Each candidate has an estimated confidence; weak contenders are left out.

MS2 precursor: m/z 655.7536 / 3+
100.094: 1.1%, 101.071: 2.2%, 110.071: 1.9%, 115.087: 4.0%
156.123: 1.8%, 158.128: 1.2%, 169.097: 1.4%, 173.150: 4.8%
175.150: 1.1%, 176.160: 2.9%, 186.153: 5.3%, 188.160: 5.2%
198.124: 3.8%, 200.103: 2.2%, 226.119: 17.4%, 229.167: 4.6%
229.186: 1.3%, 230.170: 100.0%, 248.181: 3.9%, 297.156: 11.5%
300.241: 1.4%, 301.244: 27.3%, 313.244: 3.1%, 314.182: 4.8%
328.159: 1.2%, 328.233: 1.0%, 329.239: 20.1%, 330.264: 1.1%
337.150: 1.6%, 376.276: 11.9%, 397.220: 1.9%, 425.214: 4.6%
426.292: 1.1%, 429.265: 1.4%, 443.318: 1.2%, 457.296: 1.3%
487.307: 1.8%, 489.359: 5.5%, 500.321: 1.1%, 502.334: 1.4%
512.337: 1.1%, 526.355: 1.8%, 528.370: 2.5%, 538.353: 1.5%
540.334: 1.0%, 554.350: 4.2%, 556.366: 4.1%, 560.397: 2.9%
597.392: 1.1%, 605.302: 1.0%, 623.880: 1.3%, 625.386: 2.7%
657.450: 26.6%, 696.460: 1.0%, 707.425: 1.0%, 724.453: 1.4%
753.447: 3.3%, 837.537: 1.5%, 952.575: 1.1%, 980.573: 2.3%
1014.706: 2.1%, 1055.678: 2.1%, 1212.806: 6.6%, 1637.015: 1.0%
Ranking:
  (+229.16)-VPQAQPTK(+229.16)PALK(+229.16) [confident]
PTMs: a TMT 6/10/11-plex tag on the N-terminus, a TMT 6/10/11-plex tag on K8 and a TMT 6/10/11-plex tag on K12; Molecular formula: C82[13C]12H160N19[15N]3O22; Intensity explained: 71%; Bonds covered: 10 of 11; Protein: Double-stranded RNA-binding protein Staufen homolog 1 (STAU1, O95793); Taxon: Homo sapiens; Observed mass: 1964.239 Da; Order not fixed by the main ion series: P6-T7
Annotation: 376.276 y1, 489.359 y2, 560.397 y3, 657.450 y4, 1014.706 y5, 1212.806 y7, 1637.015 y11, 329.239 b1, 426.292 b2, 554.350 b3, 625.386 b4, 753.447 b5, 301.244 a1, 526.355 a3, 597.392 a4, 297.156 internal-PQA, 328.159 internal-QAQ, 425.214 internal-PQAQ, 538.353 internal-PTK(+229.16)-H2O, 556.366 internal-PTK(+229.16), 724.453 internal-PTK(+229.16)PA, 837.537 internal-PTK(+229.16)PAL, 101.071 imm. Q, 230.170 whole tag

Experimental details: This one is from Homo sapiens. Sample conditions: material: secretome (cell culture supernatant). Protein cleavage by trypsin. Source instrument: Q Exactive.